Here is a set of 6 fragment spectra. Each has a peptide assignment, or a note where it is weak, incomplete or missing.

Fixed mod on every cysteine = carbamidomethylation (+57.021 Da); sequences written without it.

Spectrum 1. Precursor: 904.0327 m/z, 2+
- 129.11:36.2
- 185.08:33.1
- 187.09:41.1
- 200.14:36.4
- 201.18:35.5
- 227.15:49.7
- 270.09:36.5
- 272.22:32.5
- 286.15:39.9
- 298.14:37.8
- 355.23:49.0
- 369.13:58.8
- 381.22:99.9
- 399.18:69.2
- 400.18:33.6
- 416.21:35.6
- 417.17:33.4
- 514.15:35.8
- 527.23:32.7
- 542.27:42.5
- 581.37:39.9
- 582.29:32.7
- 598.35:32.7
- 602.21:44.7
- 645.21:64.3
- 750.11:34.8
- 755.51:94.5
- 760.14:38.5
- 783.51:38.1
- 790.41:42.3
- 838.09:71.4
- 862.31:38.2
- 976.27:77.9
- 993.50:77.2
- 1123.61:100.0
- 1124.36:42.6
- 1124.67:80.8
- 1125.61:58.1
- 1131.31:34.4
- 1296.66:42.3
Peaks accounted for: {"755.51": "y7+", "1123.61": "y11+", "185.08": "b2+ +LA", "298.14": "b3+ +I", "399.18": "b4+ +T", "129.11": "y1-H2O+", "381.22": "b4-H2O+", "270.09": "a3+"}
Hits:
1) LAITIGDPTGIGPEIVLK [probable]

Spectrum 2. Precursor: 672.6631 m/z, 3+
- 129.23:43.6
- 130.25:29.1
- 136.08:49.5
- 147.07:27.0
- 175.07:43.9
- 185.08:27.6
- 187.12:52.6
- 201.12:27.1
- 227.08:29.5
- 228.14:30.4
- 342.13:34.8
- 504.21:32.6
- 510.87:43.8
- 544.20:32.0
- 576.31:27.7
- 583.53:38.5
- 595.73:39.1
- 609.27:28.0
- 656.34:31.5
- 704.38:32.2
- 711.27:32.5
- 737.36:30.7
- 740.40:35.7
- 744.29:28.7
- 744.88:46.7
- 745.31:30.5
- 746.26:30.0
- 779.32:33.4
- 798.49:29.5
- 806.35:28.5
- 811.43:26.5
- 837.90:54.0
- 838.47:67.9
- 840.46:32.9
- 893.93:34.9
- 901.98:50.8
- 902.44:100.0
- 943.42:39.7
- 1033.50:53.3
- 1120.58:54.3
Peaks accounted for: {"147.07": "y1+ +K", "745.31": "y12++", "136.08": "imm Y"}
Hits:
1) QETPATGFSYLM(+15.99)EELRK [possible]
2) TVCQWLQSKFEAGFGEK with an M+1 precursor [unlikely]
The fragments do not clearly separate these candidates.

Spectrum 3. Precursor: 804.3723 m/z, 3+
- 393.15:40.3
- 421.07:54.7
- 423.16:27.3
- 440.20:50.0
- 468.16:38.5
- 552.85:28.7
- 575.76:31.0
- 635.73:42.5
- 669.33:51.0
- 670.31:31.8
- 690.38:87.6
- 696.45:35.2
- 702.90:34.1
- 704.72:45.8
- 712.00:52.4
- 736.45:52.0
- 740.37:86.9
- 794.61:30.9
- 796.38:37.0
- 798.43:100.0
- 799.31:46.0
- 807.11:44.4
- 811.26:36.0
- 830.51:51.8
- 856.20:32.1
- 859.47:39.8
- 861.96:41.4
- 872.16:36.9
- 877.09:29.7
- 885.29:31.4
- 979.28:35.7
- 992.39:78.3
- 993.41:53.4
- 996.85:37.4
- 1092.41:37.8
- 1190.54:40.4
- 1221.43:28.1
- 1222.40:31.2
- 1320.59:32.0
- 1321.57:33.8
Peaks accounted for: {"440.20": "y4+", "669.33": "y6+ +TQ", "992.39": "y9+ +GHE", "1190.54": "y11+ +VV", "421.07": "b4+", "979.28": "b9+", "1092.41": "b10+ +I", "1221.43": "b11+ +E", "1320.59": "b12+ +V", "872.16": "b16++", "423.16": "y4-NH3+", "993.41": "y9+ isotope"}
Hits:
1) (-17.03)-QGDHPACTEIEVVGHETQPPAR [probable]

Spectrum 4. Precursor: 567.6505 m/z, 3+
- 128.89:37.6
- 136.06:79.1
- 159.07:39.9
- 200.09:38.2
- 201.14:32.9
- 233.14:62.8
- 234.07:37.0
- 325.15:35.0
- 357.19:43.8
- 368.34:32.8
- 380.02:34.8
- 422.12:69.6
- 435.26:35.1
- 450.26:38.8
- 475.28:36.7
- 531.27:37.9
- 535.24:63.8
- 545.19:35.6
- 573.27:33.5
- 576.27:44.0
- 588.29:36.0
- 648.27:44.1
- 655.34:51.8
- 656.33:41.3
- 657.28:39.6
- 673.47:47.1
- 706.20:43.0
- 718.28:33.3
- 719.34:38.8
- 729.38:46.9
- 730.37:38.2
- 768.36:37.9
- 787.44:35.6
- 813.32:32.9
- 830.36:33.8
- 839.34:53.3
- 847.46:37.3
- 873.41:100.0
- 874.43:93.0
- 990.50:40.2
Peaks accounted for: {"422.12": "y3+ +M(+15.99)QK", "535.24": "y4+ +I", "648.27": "y5+ +I", "719.34": "y6+ +A", "847.46": "y7+ +Q", "545.19": "y9++ +QI", "357.19": "b3+ +EKV"}
Hits:
1) EKVQQQIQAIIM(+15.99)QK [confident]

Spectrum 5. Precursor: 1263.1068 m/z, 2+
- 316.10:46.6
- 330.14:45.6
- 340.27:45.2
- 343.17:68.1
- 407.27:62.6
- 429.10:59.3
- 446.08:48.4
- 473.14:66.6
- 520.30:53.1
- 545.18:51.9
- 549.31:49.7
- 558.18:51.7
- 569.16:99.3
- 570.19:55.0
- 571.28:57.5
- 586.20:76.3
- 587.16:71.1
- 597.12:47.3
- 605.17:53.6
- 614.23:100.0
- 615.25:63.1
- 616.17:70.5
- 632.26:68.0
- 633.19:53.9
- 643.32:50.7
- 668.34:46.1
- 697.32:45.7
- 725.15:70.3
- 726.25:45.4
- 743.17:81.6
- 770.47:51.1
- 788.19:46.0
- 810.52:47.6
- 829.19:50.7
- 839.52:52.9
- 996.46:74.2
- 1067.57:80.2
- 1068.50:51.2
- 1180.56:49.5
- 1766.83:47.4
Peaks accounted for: {"407.27": "y3+ +FLK", "520.30": "y4+ +L", "996.46": "y9+", "1067.57": "y10+ +A", "1180.56": "y11+ +L", "446.08": "b4+", "632.26": "b5+ +W", "429.10": "b4-NH3+", "614.23": "b5-H2O+", "1068.50": "y10+ isotope"}
Hits:
1) EDSNWQPMEDLLAGSNAFLFLK [probable]

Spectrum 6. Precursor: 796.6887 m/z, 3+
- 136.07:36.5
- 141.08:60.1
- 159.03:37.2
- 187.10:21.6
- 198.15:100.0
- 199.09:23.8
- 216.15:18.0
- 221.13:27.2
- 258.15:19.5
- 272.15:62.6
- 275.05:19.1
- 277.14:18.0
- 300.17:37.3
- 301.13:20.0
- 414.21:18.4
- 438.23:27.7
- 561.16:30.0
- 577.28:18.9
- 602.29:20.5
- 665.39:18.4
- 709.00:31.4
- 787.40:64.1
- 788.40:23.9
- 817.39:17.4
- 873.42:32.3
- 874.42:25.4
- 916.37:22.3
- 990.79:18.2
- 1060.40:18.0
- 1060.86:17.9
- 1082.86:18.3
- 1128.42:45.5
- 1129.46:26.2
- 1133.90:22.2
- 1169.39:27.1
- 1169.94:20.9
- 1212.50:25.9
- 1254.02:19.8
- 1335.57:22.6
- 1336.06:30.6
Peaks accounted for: {"561.16": "y5+", "787.40": "y7+ +PE", "916.37": "y8+ +E", "1128.42": "y10+ +PD", "577.28": "b5+", "414.21": "b4+ or y4-H2O+", "136.07": "imm Y", "788.40": "y7+ isotope", "1129.46": "y10+ isotope"}
Hits:
1) NADIYLYEYDPDEPEELGSR [probable]

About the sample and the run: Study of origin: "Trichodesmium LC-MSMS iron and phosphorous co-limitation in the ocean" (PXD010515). Biological source: Trichodesmium erythraeum IMS101. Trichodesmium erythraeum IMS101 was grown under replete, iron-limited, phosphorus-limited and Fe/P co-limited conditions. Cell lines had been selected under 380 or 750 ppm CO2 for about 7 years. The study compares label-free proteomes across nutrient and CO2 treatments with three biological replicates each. Conditions of this sample: strain: IMS101. The protease here was trypsin. For these measurements the instrument was Orbitrap Fusion. Fragments were measured at unit resolution, so match them within 0.5 m/z.